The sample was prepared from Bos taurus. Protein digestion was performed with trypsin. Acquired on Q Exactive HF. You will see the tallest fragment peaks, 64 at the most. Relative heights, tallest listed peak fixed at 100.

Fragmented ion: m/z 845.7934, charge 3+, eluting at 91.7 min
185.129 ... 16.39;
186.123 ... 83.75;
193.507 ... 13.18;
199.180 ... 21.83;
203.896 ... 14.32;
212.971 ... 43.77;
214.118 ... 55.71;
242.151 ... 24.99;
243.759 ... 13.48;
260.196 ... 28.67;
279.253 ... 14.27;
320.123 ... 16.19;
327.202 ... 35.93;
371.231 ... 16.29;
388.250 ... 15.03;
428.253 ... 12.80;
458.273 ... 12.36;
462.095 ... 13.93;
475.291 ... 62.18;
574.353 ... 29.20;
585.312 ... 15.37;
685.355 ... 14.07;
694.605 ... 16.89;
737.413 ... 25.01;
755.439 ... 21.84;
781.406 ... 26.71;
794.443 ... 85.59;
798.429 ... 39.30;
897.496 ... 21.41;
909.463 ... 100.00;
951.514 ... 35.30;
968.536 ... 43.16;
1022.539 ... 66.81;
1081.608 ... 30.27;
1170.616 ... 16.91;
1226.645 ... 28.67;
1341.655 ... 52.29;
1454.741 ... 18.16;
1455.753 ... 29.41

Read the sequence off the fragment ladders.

Neutral precursor mass: 2534.358 Da, from m/z 845.7934 at charge 3+.

Here is the y series, read from the C-terminus and starting from water plus a proton (19.018):
y2 260.196: +241.178 = a gap that fits K + L/I (order open)
y3 388.250: +128.054 = Q
y4 475.291: +87.041 = S
y5 574.353: +99.062 = V
y6 737.413: +163.060 = Y
y7 794.443: +57.030 = G
y8 909.463: +115.020 = D
y9 1022.539: +113.076 = L/I
y11 1226.645: +204.106 = a gap that fits F + G (order open)
y12 1341.655: +115.010 = D
y13 1454.741: +113.086 = L/I
The last y ion falls 1080.62 short of MH+, which corresponds to residues not identified by this step

Take a proton (1.007) as the start and read the b series from the N-terminus:
b2 214.118: +213.111 = a gap that fits G + R, or N + V (order open)
b3 327.202: +113.084 = L/I
b4 428.253: +101.051 = T
b6 685.355: +257.102 = a gap that fits A + W, or E + Q (order open)
b7 798.429: +113.074 = L/I
b8 897.496: +99.067 = V
b9 968.536: +71.040 = A
b10 1081.608: +113.072 = L/I

That gives [213.111]LT[257.102]LVALLD[204.106]LDGYVSQ[241.178]; these steps do not settle the rest. Each L may be isoleucine.

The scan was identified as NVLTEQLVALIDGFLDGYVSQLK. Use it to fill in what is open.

213.111 = NV (calculated 213.111)
257.102 = EQ (calculated 257.101)
204.106 = GF (calculated 204.090)
241.178 = LK (calculated 241.179)
Peptide mass: 2534.363 Da (calculated).

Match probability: 0.99
Interpreted peaks:
* 185.129 = int AL
* 186.123 = a2
* 214.118 = b2
* 242.151 = int QL
* 260.196 = y2
* 320.123 = int DGF
* 327.202 = b3
* 371.231 = y3-NH3
* 388.250 = y3
* 428.253 = b4
* 475.291 = y4
* 574.353 = y5
* 585.312 = y10(2+)
* 685.355 = b6
* 737.413 = y6
* 781.406 = b7-NH3
* 794.443 = y7
* 798.429 = b7
* 897.496 = b8
* 909.463 = y8
* 951.514 = b9-NH3
* 968.536 = b9
* 1022.539 = y9
* 1081.608 = b10
* 1226.645 = y11
* 1341.655 = y12
* 1454.741 = y13
* 1455.753 = y13 iso1